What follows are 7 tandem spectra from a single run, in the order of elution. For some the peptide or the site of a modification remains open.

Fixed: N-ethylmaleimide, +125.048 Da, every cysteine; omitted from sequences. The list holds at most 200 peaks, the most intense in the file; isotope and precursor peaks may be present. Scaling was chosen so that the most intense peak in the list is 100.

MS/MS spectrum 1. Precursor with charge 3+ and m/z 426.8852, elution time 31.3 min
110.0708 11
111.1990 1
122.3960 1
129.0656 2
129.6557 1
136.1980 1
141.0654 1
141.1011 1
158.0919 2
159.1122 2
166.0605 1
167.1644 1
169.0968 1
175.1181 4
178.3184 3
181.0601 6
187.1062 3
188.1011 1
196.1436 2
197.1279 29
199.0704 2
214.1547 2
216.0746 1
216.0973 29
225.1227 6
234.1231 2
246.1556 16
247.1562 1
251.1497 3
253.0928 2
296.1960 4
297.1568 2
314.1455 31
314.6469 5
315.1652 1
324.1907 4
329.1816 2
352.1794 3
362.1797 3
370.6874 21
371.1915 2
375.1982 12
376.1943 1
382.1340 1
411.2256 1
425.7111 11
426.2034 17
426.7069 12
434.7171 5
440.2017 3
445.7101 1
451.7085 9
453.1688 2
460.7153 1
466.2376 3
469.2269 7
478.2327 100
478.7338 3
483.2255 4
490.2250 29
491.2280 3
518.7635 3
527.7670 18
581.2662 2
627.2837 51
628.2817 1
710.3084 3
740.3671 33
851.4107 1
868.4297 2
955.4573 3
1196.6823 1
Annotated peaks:
y1: 175.1181
y2: 246.1556
y3: 375.1982
y3++: 188.1011
y4: 490.2250
y5: 627.2837
y5++: 314.1455
y6: 740.3671
y6++: 370.6874
y7: 868.4297
y7++: 434.7171
y8: 955.4573
y8++: 478.2327
y9++: 527.7670
y9+++: 352.1794
b2: 225.1227
b3: 324.1907
b4: 411.2256
y1-NH3: 158.0919
y8-H2O++: 469.2269
y9-H2O++: 518.7635
a2: 197.1279
a3: 296.1960
VS-CO internal: 159.1122
VS-H2O internal: 169.0968
VS internal: 187.1062
SQ internal: 216.0973
IH internal: 251.1497
HD internal: 253.0928
VSQ-H2O internal: 297.1568
VSQ internal: 315.1652
SQI internal: 329.1816
HDE internal: 382.1340
HDEA internal: 453.1688
SQIH internal: 466.2376
immonium H: 110.0708
y2 iso1: 247.1562
y5++ iso1: 314.6469
y6++ iso1: 371.1915
y8++ iso1: 478.7338
y4 iso1: 491.2280
y5 iso1: 628.2817
Possible sequences:
- [-18.0106]-ELVSQIHDEAR (prob. 0.75)

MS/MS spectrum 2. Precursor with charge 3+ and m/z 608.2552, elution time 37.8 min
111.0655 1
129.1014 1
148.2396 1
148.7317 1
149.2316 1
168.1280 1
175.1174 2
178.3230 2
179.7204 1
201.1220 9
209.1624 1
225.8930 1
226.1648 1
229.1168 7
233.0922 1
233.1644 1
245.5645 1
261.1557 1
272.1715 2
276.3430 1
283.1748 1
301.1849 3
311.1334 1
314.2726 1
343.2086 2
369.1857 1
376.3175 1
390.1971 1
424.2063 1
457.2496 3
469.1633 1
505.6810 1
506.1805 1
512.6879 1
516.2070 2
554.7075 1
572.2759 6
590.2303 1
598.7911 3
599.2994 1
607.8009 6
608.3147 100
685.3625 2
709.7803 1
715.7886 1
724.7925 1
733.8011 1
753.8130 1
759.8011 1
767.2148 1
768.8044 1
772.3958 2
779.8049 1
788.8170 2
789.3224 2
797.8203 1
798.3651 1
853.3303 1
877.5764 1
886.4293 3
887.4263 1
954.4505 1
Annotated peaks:
y1: 175.1174
y2: 272.1715
y3: 343.2086
y4: 457.2496
y5: 572.2759
y6: 685.3625
y7: 772.3958
y8: 886.4293
y14++: 733.8011
y15++: 797.8203
b2: 229.1168
b7: 767.2148
y14-H2O++: 724.7925
y15-H2O++: 788.8170
y16-H2O++: 853.3303
a2: 201.1220
y15-H2O++ iso1: 789.3224
y8 iso1: 887.4263
Possible sequences:
- VEQGGDQVANSLDNAPR with an iron(III) ion in place of three protons (+52.911 Da) (unlocalised) (prob. 0.90)

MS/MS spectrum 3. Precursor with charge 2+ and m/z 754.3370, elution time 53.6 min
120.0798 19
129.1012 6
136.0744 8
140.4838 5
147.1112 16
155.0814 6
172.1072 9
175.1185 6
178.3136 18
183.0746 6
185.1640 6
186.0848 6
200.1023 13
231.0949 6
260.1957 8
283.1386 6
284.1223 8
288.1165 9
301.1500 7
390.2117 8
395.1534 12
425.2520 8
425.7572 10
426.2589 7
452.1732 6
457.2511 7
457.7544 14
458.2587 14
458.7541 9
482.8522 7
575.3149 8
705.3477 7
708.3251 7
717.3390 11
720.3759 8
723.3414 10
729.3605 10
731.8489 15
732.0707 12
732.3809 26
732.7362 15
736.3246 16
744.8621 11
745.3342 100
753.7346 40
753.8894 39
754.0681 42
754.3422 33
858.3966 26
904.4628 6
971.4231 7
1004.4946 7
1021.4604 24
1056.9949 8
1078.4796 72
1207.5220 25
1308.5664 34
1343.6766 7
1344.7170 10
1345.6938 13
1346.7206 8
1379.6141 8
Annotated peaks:
y1: 147.1112
y2: 260.1957
y4: 575.3149
y6: 729.3605
y7: 858.3966
y8: 1021.4604
y9: 1078.4796
y10: 1207.5220
y11: 1308.5664
y12: 1379.6141
b2: 200.1023
b3: 301.1500
y1-H2O: 129.1012
b2-NH3: 183.0746
b3-H2O: 283.1386
b3-NH3: 284.1223
a2: 172.1072
p-H2O++: 745.3342
TE internal: 231.0949
TEG internal: 288.1165
immonium Y: 136.0744
Possible sequences:
- QATEGYED[-18.0106]GWELK (prob. 0.75)
- QATEGYE[-18.0106]DGWELK (prob. 0.05)
- QATEGYEDGWE[-18.0106]LK (prob. 0.05)
Positional isomers that this scan does not fully resolve.

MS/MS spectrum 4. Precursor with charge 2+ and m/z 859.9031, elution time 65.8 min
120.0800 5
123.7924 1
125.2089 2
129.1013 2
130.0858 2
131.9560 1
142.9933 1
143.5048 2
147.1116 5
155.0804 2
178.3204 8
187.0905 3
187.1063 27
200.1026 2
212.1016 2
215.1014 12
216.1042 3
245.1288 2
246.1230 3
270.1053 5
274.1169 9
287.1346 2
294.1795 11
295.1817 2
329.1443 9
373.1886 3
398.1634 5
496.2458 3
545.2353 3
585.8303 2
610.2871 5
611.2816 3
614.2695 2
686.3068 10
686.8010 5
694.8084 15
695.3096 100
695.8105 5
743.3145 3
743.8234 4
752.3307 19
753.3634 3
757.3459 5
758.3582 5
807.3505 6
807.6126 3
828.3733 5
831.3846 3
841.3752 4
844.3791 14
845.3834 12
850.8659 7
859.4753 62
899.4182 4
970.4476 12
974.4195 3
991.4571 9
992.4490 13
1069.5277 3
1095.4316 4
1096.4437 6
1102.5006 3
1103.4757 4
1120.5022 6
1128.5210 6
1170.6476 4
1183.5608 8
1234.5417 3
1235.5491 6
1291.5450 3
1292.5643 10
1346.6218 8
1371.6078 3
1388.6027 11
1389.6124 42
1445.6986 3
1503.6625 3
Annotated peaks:
y1: 147.1116
y6: 614.2695
y8: 828.3733
y9: 899.4182
y10: 970.4476
y11: 1069.5277
y12: 1183.5608
y14: 1445.6986
b2: 274.1169
b3: 373.1886
b13: 1346.6218
y1-H2O: 129.1013
y1-NH3: 130.0858
a2: 246.1230
Possible sequences:
- SWVYNVAADVSD[-18.0106]GEPK (prob. 0.15)
- SWVYNVAADVS[-18.0106]DGEPK (prob. 0.10)
- SWVYNVAADVSDGE[-18.0106]PK (prob. 0.10)
Positional isomers that this scan does not fully resolve.

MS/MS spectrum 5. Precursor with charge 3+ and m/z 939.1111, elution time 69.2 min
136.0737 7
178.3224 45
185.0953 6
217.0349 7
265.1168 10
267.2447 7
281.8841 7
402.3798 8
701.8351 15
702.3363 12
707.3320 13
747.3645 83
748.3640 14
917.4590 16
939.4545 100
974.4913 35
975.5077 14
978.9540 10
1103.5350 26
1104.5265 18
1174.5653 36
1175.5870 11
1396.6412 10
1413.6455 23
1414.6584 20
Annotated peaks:
y7: 747.3645
y9: 917.4590
y10: 974.4913
y11: 1103.5350
y12: 1174.5653
y14++: 701.8351
b12: 1413.6455
b12++: 707.3320
b12-NH3: 1396.6412
a2: 265.1168
immonium Y: 136.0737
y14++ iso1: 702.3363
y7 iso1: 748.3640
b12 iso1: 1414.6584
Possible sequences:
- YEGIQLEHVETNPMAEGGLPADYT[-18.0106]AK (prob. 0.20)
- YEGIQLEHVETNPMAEGGLPAD[-18.0106]YTAK (prob. 0.15)
Positional isomers that this scan does not fully resolve.

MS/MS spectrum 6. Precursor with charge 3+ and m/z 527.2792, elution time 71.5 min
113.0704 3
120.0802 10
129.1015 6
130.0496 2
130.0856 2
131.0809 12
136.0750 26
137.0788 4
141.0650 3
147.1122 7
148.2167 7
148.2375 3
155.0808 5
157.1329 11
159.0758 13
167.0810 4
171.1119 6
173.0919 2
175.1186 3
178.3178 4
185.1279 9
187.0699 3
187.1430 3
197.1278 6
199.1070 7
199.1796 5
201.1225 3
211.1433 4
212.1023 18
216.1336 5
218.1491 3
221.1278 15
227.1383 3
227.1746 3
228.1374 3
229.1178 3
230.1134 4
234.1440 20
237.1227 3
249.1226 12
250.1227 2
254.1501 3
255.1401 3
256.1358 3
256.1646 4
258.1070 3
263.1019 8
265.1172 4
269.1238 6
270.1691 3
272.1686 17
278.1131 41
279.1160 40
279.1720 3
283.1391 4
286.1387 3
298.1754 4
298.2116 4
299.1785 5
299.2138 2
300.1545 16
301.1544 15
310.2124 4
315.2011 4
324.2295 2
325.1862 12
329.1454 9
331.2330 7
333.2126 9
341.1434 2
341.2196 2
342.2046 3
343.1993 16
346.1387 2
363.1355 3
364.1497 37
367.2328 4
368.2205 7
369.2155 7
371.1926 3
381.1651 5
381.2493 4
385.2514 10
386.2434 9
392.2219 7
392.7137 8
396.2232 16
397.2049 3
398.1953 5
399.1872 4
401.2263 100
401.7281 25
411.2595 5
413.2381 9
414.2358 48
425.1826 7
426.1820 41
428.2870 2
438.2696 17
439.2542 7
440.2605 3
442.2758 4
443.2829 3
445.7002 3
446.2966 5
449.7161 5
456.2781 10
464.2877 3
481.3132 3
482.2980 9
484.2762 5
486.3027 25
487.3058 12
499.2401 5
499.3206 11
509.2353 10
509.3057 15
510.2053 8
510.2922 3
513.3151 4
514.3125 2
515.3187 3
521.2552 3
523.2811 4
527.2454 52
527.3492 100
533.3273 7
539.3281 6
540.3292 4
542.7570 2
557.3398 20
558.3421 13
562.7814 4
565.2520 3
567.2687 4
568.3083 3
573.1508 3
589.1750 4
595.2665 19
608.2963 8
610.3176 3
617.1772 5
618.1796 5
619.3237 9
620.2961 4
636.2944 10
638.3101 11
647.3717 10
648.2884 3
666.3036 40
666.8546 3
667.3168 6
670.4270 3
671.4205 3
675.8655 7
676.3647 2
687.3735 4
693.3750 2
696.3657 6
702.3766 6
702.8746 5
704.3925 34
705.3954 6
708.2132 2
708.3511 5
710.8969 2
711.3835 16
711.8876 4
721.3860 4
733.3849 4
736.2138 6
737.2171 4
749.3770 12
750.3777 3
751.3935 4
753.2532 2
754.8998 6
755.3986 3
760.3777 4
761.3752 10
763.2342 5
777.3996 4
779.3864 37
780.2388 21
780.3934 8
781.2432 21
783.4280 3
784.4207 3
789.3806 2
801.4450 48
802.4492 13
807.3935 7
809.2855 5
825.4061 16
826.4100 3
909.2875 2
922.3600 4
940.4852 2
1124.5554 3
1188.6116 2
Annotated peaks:
y1: 147.1122
y2: 234.1440
y3: 333.2126
y4: 446.2966
y5: 533.3273
y6: 647.3717
y7: 704.3925
y8: 801.4450
y8++: 401.2263
y11: 1124.5554
y11++: 562.7814
y12++: 619.3237
y13++: 675.8655
y14++: 711.3835
y15++: 754.8998
b2: 159.0758
b3: 230.1134
b4: 343.1993
b5: 456.2781
b6: 595.2665
b7: 666.3036
b8: 779.3864
y1-H2O: 129.1015
y1-NH3: 130.0856
y2-H2O: 216.1336
y3-H2O: 315.2011
y4-H2O: 428.2870
y5-H2O: 515.3187
y7-NH3: 687.3735
y8-H2O: 783.4280
y8-NH3: 784.4207
y8-H2O++: 392.2219
y8-NH3++: 392.7137
y10-H2O++: 484.2762
y12-H2O++: 610.3176
y13-H2O++: 666.8546
y14-H2O++: 702.3766
b2-H2O: 141.0650
b3-H2O: 212.1023
b4-H2O: 325.1862
b5-H2O: 438.2696
b7-H2O: 648.2884
b8-H2O: 761.3752
a2: 131.0809
a6: 567.2687
a7: 638.3101
a8: 751.3935
PG internal: 155.0808
AL-CO internal: 157.1329
AL internal: 185.1279
LI-CO internal: 199.1796
SL internal: 201.1225
LP internal: 211.1433
LI internal: 227.1746
PGN internal: 269.1238
ALI internal: 298.2116
NSLV internal: 414.2358
PGNSLV internal: 568.3083
y8++ iso1: 401.7281
y13++ iso1: 676.3647
y14-H2O++ iso1: 702.8746
y7 iso1: 705.3954
y14++ iso1: 711.8876
y15++ iso1: 755.3986
b8 iso1: 780.3934
y8 iso1: 802.4492
Possible sequences:
- ASALIDALPGNSLVSK with an aluminium ion in place of three protons (+23.958 Da) (unlocalised) (prob. 0.90)

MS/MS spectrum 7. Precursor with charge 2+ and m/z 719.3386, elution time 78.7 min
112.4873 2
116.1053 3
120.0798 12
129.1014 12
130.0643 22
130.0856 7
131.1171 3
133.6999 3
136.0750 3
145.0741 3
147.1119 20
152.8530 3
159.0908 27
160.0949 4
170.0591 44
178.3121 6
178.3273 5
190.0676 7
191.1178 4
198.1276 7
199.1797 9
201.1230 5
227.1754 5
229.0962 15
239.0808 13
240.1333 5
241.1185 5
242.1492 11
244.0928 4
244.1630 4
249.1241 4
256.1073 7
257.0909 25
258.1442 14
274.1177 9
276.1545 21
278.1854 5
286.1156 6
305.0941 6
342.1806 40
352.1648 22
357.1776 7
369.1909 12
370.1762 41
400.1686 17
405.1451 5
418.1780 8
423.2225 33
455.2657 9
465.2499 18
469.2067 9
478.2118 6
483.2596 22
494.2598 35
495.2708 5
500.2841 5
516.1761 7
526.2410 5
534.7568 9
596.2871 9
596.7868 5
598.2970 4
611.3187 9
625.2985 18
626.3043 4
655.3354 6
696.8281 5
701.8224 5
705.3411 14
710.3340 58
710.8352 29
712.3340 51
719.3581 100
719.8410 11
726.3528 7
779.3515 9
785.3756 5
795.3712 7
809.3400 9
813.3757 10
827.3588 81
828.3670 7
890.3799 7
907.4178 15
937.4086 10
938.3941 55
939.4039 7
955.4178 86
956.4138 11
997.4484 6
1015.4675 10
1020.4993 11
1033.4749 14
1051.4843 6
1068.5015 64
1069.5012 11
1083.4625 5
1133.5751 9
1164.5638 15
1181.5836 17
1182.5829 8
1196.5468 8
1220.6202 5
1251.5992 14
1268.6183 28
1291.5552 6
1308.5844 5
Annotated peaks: no assignments
Possible sequences: no reliable match

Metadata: Species listed for the study: Yarrowia lipolytica and Rhodotorula toruloides. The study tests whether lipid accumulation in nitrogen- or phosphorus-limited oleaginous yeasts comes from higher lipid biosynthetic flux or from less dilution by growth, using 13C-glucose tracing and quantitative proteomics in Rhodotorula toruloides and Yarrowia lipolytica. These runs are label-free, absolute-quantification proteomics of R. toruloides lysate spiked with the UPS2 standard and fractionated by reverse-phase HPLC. Sample conditions: strain: IFO0880; material: cells; method: label-free data-dependent acquisition, Orbitrap Fusion Lumos. Digested with trypsin. The method of fragmentation was HCD.